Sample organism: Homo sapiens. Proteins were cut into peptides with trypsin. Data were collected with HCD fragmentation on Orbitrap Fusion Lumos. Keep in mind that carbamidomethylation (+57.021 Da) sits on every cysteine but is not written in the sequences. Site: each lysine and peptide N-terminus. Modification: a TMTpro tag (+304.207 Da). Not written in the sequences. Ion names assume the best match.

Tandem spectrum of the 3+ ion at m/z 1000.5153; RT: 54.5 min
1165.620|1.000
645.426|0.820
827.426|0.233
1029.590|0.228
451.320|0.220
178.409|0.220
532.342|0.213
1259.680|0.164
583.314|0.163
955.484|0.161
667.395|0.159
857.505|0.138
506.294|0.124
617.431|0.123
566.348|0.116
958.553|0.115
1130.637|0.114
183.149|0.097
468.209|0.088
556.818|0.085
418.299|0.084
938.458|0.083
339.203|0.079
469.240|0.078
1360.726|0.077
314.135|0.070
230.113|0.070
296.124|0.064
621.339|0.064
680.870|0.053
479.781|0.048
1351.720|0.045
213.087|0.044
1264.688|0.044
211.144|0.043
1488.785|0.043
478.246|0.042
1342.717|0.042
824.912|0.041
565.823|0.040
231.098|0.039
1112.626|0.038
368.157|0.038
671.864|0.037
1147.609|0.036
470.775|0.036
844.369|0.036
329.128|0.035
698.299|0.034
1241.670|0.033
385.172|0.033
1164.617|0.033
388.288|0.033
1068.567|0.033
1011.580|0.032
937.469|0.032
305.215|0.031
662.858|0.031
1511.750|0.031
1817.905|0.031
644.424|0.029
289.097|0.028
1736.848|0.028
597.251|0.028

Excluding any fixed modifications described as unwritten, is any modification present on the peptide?
No, nothing to report.

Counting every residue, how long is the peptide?
Peptide length = 21 residues.

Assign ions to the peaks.
y1 = 451.320 | y2 = 566.348 | y3 = 667.395 | y4 = 827.426 | y5 = 955.484 | y5++ = 478.246 | y6 = 1068.567 | y7 = 1165.620 | y7++ = 583.314 | y8 = 1264.688 | y9 = 1351.720 | y10 = 1511.750 | b1 = 418.299 | b2 = 532.342 | b3 = 645.426 | b5 = 857.505 | b6 = 958.553 | b7 = 1029.590 | b8 = 1130.637 | b9 = 1259.680 | b10 = 1360.726 | b11 = 1488.785 | y5-H2O = 937.469 | y5-NH3 = 938.458 | y5-H2O++ = 469.240 | y7-H2O = 1147.609 | b7-H2O = 1011.580 | b8-H2O = 1112.626 | b9-H2O = 1241.670 | b10-H2O = 1342.717 | b14-NH3 = 1817.905 | a3 = 617.431 | int(IP-CO) = 183.149 | int(IP) = 211.144 | int(PD) = 213.087 | int(TQ) = 230.113 | int(TE) = 231.098 | int(QC) = 289.097 | int(PDT-H2O) = 296.124 | int(PDT) = 314.135 | int(PIQ) = 339.203 | int(PDTA) = 385.172 | whole tag = 305.215

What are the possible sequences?
LNIPDTATETQCSVPIQCTDK - secure

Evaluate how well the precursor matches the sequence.
The calculated m/z comes out at 1000.5152, for an error of +0.1 ppm.